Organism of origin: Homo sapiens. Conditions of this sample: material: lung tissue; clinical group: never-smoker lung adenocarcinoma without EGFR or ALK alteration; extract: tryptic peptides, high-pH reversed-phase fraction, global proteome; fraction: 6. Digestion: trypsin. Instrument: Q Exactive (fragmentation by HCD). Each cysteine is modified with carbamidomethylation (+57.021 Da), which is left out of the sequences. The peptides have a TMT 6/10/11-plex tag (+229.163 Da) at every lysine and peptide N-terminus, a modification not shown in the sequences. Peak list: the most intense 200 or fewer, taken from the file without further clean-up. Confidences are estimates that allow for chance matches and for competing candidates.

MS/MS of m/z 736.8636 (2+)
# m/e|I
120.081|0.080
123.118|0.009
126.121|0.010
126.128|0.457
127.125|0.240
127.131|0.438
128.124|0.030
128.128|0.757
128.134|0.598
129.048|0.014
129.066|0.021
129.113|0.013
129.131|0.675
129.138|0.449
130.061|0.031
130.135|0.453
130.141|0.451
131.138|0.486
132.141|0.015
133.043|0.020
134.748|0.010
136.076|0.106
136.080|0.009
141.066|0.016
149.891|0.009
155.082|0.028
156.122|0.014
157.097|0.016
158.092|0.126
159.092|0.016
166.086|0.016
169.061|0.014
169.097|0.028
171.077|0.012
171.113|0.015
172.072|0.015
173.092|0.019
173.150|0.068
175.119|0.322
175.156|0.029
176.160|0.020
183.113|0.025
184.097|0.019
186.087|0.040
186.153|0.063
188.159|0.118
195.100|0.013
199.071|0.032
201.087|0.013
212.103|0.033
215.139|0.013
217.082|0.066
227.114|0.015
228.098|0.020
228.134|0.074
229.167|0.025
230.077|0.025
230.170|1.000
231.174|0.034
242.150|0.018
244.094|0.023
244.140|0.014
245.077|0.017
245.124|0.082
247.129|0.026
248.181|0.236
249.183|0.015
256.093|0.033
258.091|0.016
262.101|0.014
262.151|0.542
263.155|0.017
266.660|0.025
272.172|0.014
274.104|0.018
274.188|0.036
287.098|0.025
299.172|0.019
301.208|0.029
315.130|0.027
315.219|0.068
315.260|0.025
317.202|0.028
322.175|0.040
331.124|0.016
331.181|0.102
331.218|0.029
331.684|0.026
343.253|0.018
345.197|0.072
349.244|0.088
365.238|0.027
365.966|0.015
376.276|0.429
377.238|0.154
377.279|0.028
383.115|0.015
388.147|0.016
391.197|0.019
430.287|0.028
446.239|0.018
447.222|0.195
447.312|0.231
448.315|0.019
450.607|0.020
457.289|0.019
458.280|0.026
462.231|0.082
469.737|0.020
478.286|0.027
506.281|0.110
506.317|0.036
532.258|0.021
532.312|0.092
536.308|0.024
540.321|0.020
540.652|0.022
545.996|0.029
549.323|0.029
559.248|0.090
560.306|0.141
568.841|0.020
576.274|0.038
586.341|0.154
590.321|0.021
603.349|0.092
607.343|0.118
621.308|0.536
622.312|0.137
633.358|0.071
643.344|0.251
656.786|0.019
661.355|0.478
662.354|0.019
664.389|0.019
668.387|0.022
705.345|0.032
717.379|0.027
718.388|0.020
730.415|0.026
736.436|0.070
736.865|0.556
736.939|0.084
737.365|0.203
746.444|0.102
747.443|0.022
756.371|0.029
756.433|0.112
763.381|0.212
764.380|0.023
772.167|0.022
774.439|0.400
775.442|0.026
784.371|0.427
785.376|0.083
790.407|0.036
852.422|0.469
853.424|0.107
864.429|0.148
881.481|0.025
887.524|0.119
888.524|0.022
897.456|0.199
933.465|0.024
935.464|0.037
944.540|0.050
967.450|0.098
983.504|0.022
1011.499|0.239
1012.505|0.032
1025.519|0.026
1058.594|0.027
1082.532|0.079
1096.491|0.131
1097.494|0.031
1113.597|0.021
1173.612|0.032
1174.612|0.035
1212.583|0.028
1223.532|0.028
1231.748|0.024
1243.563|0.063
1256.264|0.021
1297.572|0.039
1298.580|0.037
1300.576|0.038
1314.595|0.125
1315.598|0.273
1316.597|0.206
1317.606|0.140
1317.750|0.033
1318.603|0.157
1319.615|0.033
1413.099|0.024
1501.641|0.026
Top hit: FEDYLNAESR - 99%
Formula: C62[13C]4H98N15[15N]O22
Precursor error: -1.3 ppm
Matched intensity: 59%
Backbone bonds with an ion: 9 of 9
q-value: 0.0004
Interpreted peaks: 230.170 cleaved tag, 128.128 tag reporter, 129.131 tag reporter, 128.134 tag reporter, 736.865 precursor(2+), 262.151 y2, 621.308 b3, 131.138 tag reporter, 852.422 y7, 126.128 tag reporter, 130.135 tag reporter, 130.141 tag reporter, 129.138 tag reporter, 127.131 tag reporter, 784.371 b4, 175.119 y1, 127.125 tag reporter, 1011.499 b6, 737.365 precursor(2+)+i, 897.456 b5, 377.238 b1, 622.312 b3+i, 1096.491 y9, 158.092 y1-NH3, 506.281 b2, 853.424 y7+i, 136.076 Y immonium, 967.450 y8, 559.248 y5-NH3, 349.244 a1, 785.376 b4+i, 245.124 y2-NH3, 462.231 y4, 120.081 F immonium, 1082.532 b7, 576.274 y5, 231.174 cleaved tag+i, 1012.505 b6+i, 1097.494 y9+i, 128.124 tag reporter, 315.130 internal NAE, 478.286 a2, 983.504 a6, 391.197 y3, 299.172 internal LNA, 263.155 y2+i, 132.141 tag reporter+i, 244.140 y2-H2O, 129.113 R immonium, 126.121 tag reporter